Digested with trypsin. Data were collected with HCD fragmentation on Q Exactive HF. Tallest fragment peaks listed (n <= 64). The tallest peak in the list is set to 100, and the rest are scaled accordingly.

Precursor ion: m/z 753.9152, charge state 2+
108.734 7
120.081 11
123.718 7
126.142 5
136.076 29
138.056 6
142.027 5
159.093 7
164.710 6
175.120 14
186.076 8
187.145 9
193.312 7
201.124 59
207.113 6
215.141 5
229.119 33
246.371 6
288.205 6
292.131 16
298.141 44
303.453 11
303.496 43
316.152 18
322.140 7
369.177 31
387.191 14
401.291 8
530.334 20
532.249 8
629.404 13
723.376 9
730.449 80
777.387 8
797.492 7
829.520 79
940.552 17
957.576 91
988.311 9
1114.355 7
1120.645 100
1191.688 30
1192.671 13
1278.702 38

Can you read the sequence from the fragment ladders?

Given a precursor m/z of 753.9152 and a charge of 2+, the neutral mass equals 1505.816 Da.

From the C-terminus, the y series, with water plus one proton (19.018) as its origin:
y1 175.120: +156.102 = R
y2 288.205: +113.085 = L/I
y3 401.291: +113.086 = L/I
y4 530.334: +129.043 = E
y5 629.404: +99.070 = V
y6 730.449: +101.045 = T
y7 829.520: +99.071 = V
y8 957.576: +128.056 = Q
y9 1120.645: +163.069 = Y
y10 1191.688: +71.043 = A
y11 1278.702: +87.014 = S
Gap between the last y ion and the whole peptide (MH+): 228.12 = possibly D + L/I, or E + V

Reading from the N-terminal end, the b series starts at a proton (1.007):
b2 229.119: +228.112 = possibly D + L/I, or E + V, or M + P
b3 316.152: +87.033 = S
b4 387.191: +71.039 = A
b? 777.387: +390.196 = a gap, not read here

Reading, N- to C-terminus: <228.112>SAYQVTVELLR (unresolved stretches are given as masses). Read L as L or I.

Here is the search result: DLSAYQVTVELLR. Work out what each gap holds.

228.112 Da is DL, whose residues add up to 228.111.
Whole peptide: calculated 1505.809 Da, measured 1505.816.

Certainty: 0.99
Fragment ions:
175.120,y1 +R
288.205,y2 +L
401.291,y3 +L
530.334,y4 +E
629.404,y5 +V
730.449,y6 +T
829.520,y7 +V
957.576,y8 +Q
1120.645,y9 +Y
1191.688,y10 +A
1278.702,y11 +S
229.119,b2 +DL
316.152,b3 +S
387.191,b4 +A
777.387,b7 +YQV
940.552,y8-NH3
298.141,b3-H2O
369.177,b4-H2O
532.249,b5-H2O
201.124,a2
292.131,int. YQ
322.140,int. SAY
136.076,immonium Y